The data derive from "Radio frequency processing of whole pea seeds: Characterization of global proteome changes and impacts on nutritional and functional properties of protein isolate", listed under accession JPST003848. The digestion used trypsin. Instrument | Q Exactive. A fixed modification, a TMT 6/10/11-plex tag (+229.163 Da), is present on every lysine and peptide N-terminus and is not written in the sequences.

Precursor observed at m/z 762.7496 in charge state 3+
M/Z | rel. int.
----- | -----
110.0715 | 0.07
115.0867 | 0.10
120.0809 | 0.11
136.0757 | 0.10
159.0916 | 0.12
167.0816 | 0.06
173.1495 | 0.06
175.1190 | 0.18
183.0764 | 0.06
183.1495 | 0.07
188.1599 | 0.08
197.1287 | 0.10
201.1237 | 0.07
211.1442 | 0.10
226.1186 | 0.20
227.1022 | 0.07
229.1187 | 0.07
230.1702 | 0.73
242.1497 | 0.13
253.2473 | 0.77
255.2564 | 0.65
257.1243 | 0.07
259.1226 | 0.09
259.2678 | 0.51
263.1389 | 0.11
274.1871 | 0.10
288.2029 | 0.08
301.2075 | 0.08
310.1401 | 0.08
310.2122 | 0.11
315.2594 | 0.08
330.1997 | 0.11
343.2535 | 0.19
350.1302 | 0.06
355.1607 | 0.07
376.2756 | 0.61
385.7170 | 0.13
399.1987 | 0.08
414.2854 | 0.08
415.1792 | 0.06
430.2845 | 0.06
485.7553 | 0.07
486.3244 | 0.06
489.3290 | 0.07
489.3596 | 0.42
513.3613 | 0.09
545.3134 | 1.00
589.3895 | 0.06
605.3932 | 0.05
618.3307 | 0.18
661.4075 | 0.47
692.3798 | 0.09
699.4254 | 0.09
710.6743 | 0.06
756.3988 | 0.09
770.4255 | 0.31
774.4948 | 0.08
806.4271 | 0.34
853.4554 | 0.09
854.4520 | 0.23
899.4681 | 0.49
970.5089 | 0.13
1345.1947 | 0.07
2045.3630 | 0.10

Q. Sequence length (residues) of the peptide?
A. The peptide has 17 residues.

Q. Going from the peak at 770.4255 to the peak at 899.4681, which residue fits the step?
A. With a residue mass of 129.0426, glutamate (E) matches the gap of 129.0426.

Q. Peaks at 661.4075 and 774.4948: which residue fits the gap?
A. With a residue mass of 113.0841, leucine or isoleucine (L/I) matches the gap of 113.0873.

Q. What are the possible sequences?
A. LSDPQEAQIDDAIGDLK (confidence 99%)

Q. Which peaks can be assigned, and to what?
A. y1 +K 376.2756; y2 +L 489.3596; y4 +GD 661.4075; y5 +I 774.4948; b1 +L 343.2535; b2 +S 430.2845; b3 +D 545.3134; b5 +PQ 770.4255; b6 +E 899.4681; b7 +A 970.5089; a1 315.2594; internal-AIG 242.1497; internal-PQE 355.1607; internal-IDDA 415.1792; cleaved tag 230.1702

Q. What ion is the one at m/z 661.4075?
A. m/z 661.4075, ion y4, the last 4 residues (GDLK), charge 1+.